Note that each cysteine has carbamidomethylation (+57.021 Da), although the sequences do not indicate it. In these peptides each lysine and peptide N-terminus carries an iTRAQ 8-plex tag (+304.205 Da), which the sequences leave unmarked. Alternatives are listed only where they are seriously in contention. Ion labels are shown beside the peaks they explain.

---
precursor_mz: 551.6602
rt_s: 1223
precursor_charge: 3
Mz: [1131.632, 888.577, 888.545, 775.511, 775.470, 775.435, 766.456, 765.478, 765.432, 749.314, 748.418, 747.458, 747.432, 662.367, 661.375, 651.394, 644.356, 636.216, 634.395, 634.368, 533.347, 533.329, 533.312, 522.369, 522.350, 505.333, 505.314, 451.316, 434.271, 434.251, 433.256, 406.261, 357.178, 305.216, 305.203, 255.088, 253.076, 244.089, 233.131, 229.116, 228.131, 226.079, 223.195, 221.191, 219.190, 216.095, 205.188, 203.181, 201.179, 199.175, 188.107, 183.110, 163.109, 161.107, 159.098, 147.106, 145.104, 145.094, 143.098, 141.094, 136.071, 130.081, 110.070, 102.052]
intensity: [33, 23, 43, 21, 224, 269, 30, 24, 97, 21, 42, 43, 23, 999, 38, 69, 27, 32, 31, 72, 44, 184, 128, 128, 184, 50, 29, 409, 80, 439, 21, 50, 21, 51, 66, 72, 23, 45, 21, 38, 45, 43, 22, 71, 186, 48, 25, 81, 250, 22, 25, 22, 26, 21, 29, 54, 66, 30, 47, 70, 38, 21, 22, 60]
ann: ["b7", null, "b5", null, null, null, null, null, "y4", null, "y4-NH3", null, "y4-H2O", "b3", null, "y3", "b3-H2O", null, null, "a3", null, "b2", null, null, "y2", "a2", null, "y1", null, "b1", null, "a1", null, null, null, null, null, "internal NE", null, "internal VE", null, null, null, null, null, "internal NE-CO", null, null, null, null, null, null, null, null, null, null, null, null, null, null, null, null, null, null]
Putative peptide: EVELLNEAK (confidence 0.99)
Formula: C59[13C]14H125N17[15N]2O23; Calculated mass: 1651.9606 Da; Error: -1.1 ppm; Explained intensity: 51%; Measured neutral mass: 1651.959 Da; Order not fixed by the main ion series: none

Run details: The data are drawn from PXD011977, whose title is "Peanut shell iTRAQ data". Species: Arachis hypogaea. Sample conditions: run type: fraction series; material: shell; extract: high-pH reversed-phase peptide fraction; itraq channels: mixed treatment conditions. Digested with trypsin. Tandem mass spectra were obtained on TripleTOF 5600.